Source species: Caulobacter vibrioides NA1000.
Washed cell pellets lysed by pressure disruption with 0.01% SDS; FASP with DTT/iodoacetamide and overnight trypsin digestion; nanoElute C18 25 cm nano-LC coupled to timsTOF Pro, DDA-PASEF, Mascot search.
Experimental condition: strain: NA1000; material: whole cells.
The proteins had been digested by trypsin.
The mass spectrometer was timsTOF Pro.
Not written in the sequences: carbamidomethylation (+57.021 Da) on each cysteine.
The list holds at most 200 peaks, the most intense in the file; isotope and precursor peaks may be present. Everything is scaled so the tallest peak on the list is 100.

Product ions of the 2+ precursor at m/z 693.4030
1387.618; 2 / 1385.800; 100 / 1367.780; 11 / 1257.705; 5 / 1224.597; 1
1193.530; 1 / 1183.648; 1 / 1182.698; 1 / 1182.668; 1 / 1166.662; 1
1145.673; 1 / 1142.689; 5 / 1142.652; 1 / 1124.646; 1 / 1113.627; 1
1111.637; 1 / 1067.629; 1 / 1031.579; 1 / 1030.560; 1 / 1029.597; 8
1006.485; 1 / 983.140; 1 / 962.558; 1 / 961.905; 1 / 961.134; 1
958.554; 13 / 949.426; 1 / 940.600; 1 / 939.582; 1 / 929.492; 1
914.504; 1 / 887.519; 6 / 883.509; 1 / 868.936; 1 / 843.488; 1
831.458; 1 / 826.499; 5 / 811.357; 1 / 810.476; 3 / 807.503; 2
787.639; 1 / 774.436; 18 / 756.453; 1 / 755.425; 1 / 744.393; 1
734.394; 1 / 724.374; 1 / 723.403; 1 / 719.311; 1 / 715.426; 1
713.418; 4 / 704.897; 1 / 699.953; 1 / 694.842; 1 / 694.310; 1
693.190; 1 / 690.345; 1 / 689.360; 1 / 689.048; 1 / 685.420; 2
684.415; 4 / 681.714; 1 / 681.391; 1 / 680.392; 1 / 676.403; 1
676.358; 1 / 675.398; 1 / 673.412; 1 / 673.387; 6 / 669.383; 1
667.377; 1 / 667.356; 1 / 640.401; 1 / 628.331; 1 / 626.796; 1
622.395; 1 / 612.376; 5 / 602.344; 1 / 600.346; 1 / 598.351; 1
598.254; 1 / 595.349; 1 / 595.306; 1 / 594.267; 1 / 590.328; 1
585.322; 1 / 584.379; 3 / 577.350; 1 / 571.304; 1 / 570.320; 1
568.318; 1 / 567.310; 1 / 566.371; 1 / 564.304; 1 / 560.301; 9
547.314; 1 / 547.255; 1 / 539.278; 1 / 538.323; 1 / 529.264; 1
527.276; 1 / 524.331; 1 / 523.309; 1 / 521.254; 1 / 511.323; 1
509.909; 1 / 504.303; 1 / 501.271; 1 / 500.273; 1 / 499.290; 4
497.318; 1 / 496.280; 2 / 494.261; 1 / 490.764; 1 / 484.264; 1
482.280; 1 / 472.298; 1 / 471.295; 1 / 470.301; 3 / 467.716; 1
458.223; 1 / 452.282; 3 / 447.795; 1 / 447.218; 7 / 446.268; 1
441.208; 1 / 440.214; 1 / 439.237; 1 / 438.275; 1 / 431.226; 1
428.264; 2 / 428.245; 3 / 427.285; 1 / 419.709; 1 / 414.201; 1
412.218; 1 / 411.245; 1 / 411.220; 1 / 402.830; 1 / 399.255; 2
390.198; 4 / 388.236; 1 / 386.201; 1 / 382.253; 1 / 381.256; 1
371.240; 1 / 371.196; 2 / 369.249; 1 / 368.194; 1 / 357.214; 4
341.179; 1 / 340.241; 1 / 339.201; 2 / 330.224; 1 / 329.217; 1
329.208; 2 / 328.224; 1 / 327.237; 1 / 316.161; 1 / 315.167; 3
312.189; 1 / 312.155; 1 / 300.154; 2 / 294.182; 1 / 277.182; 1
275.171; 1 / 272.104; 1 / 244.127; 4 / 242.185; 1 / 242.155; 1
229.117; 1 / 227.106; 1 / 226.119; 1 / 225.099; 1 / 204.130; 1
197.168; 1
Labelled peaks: y2 +GK (204.130), y3 +A (275.171), y4 +D (390.198), y5 +G (447.218), y6 +L (560.301), y7 +L (673.387), y8 +T (774.436), y9 +I (887.519), y10 +A (958.554), y11 +A (1029.597), y12 +L (1142.689), y13 +D (1257.705), b2 +KD (244.127), b3 +L (357.214), b4 +A (428.245), b5 +A (499.290), b6 +I (612.376), b7 +T (713.418), b8 +L (826.499), b9 +L (939.582), b9 2+ (470.301), b11 +GD (1111.637), b12 +A (1182.668), b2-H2O (226.119), b2-NH3 (227.106), b3-H2O (339.201), b4-NH3 (411.220), b6-NH3 (595.349), b11-H2O 2+ (547.314), a3 (329.217), a5 (471.295), a6 (584.379), a7 (685.420), precursor (1385.800), DL internal (229.117), DLA internal (300.154), ITL internal (328.224), LAAI internal (369.249)
Match: KDLAAITLLGDAGK - near certain
Mods: none
Calculated mass: 1384.7926 Da
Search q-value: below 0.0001
Source protein: Glycerol-3-phosphate acyltransferase (plsY, B8GZK4)
Position in protein: 59-72
Organism: Caulobacter vibrioides
Precursor neutral mass: 1384.791 Da
Order not fixed by the main ion series: G13-K14